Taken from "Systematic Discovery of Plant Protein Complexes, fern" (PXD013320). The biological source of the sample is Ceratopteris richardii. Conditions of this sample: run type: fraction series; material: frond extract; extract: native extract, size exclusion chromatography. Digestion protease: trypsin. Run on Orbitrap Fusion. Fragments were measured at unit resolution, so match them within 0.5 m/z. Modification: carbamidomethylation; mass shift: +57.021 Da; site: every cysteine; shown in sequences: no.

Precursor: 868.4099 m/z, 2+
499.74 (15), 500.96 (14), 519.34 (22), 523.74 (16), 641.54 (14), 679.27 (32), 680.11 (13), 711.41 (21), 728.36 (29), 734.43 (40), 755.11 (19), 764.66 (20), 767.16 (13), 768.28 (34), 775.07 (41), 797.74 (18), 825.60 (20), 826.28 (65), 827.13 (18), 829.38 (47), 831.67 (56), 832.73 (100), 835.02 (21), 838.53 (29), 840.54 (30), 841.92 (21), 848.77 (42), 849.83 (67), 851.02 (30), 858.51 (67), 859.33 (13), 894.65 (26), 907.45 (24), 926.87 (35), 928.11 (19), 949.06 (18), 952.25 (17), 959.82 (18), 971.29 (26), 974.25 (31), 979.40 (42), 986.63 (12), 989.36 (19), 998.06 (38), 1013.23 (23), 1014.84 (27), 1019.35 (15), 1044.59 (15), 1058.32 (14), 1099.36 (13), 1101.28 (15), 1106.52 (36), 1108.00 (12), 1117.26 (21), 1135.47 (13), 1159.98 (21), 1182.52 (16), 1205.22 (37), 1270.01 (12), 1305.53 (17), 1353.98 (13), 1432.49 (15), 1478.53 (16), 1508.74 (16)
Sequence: EQSGEVQEGIFLDER
Estimated probability: 90%
PTMs: none; Theoretical neutral mass: 1734.8061 Da; Cleavages seen: 4 of 14; Precursor neutral mass: 1734.805 Da
Assigned peaks: 1106.52 (y_9), 679.27 (y_5), 1478.53 (y_13), 1432.49 (b_13), 680.11 (y_5 M+1)